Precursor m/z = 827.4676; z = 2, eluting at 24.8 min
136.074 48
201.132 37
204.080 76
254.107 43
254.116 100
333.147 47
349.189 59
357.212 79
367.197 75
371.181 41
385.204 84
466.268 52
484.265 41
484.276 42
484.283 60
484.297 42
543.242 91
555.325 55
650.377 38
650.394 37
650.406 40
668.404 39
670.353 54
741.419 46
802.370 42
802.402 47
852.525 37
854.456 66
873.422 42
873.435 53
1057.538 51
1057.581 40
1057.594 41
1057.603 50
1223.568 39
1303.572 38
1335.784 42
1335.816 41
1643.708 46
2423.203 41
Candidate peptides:
- SPSIVIALAGNKADLAN (prob. 90%)
Modifications: none
Formula: C72H124N20O24
Share of listed intensity explained: 34%
Backbone bonds with an ion: 6 of 16
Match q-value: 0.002
Protein: Ras-related protein Rab-5B (RAB5B, P61020)
Location: 123-139
Protein's organism: Homo sapiens
Observed mass: 1652.921 Da
Stretches of unproven order: S1-I4, G10-N17
Marked peaks: 802.402 y8, 873.435 y9, 1057.581 y11, 385.204 b4, 484.276 b5, 668.404 b7, 852.525 b9, 254.116 b3-18, 367.197 b4-18, 466.268 b5-18, 650.394 b7-18, 357.212 a4

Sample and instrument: The biological material was derived from Homo sapiens. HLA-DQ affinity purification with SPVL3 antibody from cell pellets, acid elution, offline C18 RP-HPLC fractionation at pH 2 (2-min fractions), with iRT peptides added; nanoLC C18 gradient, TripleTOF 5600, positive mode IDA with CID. Experimental condition: run type: fraction series; strain: IHW09004; material: HLA-homozygous B lymphoblastoid cells; medium: RPMI with 15% fetal bovine serum and sodium pyruvate; extract: HLA-DQ-bound peptides (SPVL3 antibody affinity eluate); fraction: RP-HPLC fraction 22. No protease was used to prepare these peptides. Data acquired on TripleTOF 5600.